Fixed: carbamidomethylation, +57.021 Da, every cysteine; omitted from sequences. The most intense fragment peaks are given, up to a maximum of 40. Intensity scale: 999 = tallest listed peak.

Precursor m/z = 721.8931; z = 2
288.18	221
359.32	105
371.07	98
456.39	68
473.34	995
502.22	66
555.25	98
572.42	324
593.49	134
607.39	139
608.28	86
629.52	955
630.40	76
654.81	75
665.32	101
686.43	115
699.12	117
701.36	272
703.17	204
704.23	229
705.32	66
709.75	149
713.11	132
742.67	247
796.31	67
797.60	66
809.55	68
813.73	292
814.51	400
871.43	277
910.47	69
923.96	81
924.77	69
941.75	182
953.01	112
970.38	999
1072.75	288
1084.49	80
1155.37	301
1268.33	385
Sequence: DAAIMQALGVNAIR (0.99)
Modified residues: none | Molecular formula: C61H107N19O19S | Mass error: +0.4 ppm | Precursor neutral mass: 1441.772 Da | Order not fixed by the main ion series: D1-A3, I13-R14
Matched peaks:
y2	288.18
y3	359.32
b4	371.07
y4-NH3	456.39
y4	473.34
b5	502.22
y5-NH3	555.25
y5	572.42
y11²⁺	593.49
y6	629.52
b7	701.36
p-H2O²⁺	713.11
y7	742.67
b8-NH3	797.60
y8	813.73
b8	814.51
b9	871.43
y9	941.75
b10	970.38
y10	1072.75
b11	1084.49
b12	1155.37

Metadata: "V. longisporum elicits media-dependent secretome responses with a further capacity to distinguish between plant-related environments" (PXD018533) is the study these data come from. The specimen is from Verticillium longisporum. Experimental condition: strain: Vl43; material: culture supernatant (exoproteome); medium: simulated xylem medium; time: 4 days in test medium after 4 days pre-culture. The proteins underwent trypsin digestion. Acquired on LTQ Orbitrap Velos with CID. Expect fragment mass errors of up to 0.5 m/z.